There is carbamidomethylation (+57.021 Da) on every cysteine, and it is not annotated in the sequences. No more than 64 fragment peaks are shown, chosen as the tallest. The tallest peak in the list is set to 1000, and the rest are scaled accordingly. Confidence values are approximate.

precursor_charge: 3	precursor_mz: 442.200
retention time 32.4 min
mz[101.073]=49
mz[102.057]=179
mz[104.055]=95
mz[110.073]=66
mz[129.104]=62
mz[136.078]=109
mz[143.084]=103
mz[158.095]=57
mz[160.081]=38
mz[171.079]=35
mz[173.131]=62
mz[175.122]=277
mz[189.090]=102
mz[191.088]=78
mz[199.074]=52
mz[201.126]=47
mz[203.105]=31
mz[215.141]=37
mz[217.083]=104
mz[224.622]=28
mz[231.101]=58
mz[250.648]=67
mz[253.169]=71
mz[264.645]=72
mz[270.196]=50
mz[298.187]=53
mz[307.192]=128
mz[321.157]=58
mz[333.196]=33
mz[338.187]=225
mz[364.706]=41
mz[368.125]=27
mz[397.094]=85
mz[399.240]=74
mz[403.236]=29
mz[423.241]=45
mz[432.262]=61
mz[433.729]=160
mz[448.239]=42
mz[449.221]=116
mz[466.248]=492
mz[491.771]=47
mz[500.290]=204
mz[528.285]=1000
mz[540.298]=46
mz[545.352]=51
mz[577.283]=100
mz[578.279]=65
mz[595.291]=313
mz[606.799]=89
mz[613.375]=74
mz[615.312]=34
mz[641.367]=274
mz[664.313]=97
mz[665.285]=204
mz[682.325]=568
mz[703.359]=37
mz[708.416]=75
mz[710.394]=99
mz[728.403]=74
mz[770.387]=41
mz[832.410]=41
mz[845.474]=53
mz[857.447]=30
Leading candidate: MTEMEYHEVR
Conf.: probable
PTMs: none
Cleavages seen: 5 of 9
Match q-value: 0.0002
Measured neutral mass: 1323.578 Da
Peak annotations: 102.057 -> immonium E, 104.055 -> immonium M, 110.073 -> immonium H, 136.078 -> immonium Y, 158.095 -> y1-NH3, 175.122 -> y1, 403.236 -> y3, 540.298 -> y4, 703.359 -> y5, 832.410 -> y6
Likely co-fragmented peptide: LREEISEQYR [z=3] - 270.196 -> b2, 338.187 -> y2, 399.240 -> b3, 466.248 -> y3, 528.285 -> b4, 595.291 -> y4, 641.367 -> b5, 682.325 -> y5, 728.403 -> b6, 857.447 -> b7

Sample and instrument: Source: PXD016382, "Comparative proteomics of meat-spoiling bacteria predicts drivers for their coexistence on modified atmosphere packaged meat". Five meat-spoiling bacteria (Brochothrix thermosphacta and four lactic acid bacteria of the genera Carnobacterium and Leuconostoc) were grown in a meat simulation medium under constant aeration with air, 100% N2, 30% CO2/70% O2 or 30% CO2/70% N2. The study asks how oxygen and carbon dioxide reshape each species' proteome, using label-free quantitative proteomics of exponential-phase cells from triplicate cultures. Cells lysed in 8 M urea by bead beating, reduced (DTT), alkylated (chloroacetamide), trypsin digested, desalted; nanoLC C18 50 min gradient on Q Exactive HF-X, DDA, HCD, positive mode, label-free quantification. Recorded for this sample: material: bacterial cells; medium: meat simulation medium; time: exponential growth phase. The digestion used trypsin. The mass spectrometer used was Q Exactive HF-X, with HCD as the fragmentation method.